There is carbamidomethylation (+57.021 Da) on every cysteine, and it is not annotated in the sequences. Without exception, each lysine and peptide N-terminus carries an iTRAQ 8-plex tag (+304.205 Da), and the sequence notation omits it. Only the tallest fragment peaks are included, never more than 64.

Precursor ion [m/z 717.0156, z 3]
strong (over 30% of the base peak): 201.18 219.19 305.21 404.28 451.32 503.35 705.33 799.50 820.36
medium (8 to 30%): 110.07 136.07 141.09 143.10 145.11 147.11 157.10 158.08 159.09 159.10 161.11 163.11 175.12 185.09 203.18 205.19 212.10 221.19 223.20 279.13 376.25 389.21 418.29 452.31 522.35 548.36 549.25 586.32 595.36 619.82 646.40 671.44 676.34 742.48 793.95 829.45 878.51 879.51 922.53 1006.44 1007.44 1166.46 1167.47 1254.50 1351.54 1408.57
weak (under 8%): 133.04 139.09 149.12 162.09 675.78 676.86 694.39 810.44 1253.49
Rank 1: VVPAAGPSCWDGVCRVD (very high, 99%)
Modifications: only the fixed ones | Theoretical neutral mass: 2148.0399 Da | Precursor error: -6.9 ppm | Intensity explained: 42% | Cleavages seen: 12 of 16 | Observed mass: 2148.025 Da
Annotation: [(133.04, "immonium C(cam)"), (159.09, "immonium W"), (305.21, "tag ion"), (389.21, "y3"), (404.28, "b1"), (503.35, "b2"), (549.25, "y4"), (671.44, "b4"), (675.78, "y11^2+"), (705.33, "y6"), (742.48, "b5"), (799.50, "b6"), (820.36, "y7"), (1006.44, "y8"), (1007.44, "y8 13C"), (1166.46, "y9"), (1253.49, "y10")]

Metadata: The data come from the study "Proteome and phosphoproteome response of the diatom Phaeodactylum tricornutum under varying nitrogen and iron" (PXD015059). This sample is of Phaeodactylum tricornutum origin. The diatom Phaeodactylum tricornutum was grown under varying iron levels over a diel cycle, or under short-term nitrogen changes with different nitrogen sources. The proteome and phosphoproteome were profiled with iTRAQ labelling to find phosphorylation changes tied to nutrient status. Recorded for this sample: material: cells. The enzyme used for digestion was trypsin. The instrument in this experiment was LTQ Orbitrap Velos.